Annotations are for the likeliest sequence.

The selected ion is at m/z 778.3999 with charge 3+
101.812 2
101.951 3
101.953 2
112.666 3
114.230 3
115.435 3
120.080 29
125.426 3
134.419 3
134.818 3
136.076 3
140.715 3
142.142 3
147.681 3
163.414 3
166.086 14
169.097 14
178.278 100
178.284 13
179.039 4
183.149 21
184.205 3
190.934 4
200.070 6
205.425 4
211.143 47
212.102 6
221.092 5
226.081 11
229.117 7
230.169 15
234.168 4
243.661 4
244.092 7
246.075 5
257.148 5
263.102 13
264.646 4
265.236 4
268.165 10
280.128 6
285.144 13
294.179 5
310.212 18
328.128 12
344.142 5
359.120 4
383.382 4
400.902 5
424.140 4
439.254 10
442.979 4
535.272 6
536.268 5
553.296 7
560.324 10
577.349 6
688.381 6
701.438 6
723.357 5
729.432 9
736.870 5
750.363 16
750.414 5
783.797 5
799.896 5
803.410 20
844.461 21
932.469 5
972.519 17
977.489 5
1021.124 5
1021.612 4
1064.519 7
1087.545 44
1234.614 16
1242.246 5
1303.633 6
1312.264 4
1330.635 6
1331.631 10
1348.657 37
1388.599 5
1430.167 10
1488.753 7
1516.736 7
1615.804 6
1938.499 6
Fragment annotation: 166.09 = y1; 280.13 = y2; 729.43 = b4; 844.46 = b5; 972.52 = b6; 1087.55 = b7; 1234.61 = b8; 1348.66 = b9; 723.36 = b10 2+; 1516.74 = b11; 1615.80 = b12; 263.10 = y2-NH3; 535.27 = b7-H2O 2+; 1330.64 = b9-H2O; 1331.63 = b9-NH3; 750.36 = b11-NH3 2+; 799.90 = b12-NH3 2+; 701.44 = a4; 1488.75 = a11; 268.17 = PAV internal; 310.21 = VPL internal; 359.12 = DQD internal; 439.25 = PLVE internal; 553.30 = PLVEN internal; 120.08 = F immonium; 230.17 = whole tag
Rank 1: (+229.16)-ALSK(+100.02)DQDFNPAVPLVENF - strong, 90%
PTMs: a TMT 6/10/11-plex tag on the N-terminus and succinylation on K4
Molecular formula: C103[13C]4H162N23[15N]O34
Matched intensity: 41%
Cleavages seen: 11 of 17
Measured neutral mass: 2332.178 Da
Termini: one end was not made by the enzyme
Residues the ladder does not order: A1-K4, P13-E16

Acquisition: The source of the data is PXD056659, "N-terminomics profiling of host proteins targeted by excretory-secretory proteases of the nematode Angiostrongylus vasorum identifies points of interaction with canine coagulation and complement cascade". The study covers Canis lupus familiaris and Angiostrongylus vasorum. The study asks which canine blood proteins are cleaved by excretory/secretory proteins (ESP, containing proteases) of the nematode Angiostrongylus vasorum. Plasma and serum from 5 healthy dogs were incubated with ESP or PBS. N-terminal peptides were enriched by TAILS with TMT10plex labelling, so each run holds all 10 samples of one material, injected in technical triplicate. The sample: material: serum; health: healthy; tmt channels: Angiostrongylus vasorum ESP-treated and PBS control, 5 dogs each; extract: post-polymer N-terminal peptides (TAILS). The protein sample was treated with trypsin for digestion. Instrument and fragmentation method: Orbitrap Fusion Lumos, HCD.